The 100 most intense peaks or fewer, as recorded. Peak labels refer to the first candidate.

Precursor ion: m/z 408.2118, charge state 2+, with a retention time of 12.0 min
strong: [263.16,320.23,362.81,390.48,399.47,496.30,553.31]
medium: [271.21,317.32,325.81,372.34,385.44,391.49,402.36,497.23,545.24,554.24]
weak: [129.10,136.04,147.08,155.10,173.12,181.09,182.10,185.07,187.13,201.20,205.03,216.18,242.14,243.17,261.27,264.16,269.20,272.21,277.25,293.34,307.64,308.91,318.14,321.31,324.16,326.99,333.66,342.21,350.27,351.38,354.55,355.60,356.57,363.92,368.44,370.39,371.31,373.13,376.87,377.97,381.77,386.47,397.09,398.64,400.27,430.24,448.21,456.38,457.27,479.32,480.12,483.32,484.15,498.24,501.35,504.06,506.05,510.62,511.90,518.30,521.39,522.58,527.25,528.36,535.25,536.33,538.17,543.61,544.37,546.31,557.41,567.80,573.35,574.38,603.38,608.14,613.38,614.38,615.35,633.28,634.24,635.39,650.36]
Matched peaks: a1 129.10 | y2 263.16 | b2 271.21 | b5^2+ 277.25 | y3 320.23 | b6^2+ 325.81 | b3-H2O 350.27 | parent-H2O^2+ 399.47 | y4 448.21 | b4 496.30 | b4 isotope 497.23 | b5-NH3 536.33 | y5 545.24 | y5 isotope 546.31 | b5 553.31 | b5 isotope 554.24 | b6 650.36
Peptide candidates:
  RNPQGPF	0.99
Modifications: none
Precursor mass error: +0.6 ppm
Share of listed intensity explained: 49%
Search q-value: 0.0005
Protein: IgGFc-binding protein (FCGBP, Q9Y6R7)
Residues: 5054-5060
Organism: Homo sapiens
Observed mass: 814.409 Da
Residues the ladder does not order: R1-N2

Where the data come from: Source species: Homo sapiens. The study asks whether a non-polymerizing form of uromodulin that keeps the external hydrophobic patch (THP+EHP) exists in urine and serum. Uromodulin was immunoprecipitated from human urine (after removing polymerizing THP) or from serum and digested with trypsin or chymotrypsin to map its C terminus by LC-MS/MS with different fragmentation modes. Conditions of this sample: method: Orbitrap Fusion Lumos, chymotrypsin digest, CID. The enzyme used for digestion was chymotrypsin. Tandem mass spectra were obtained by CID. Fragments were measured at unit resolution, so match them within 0.5 m/z.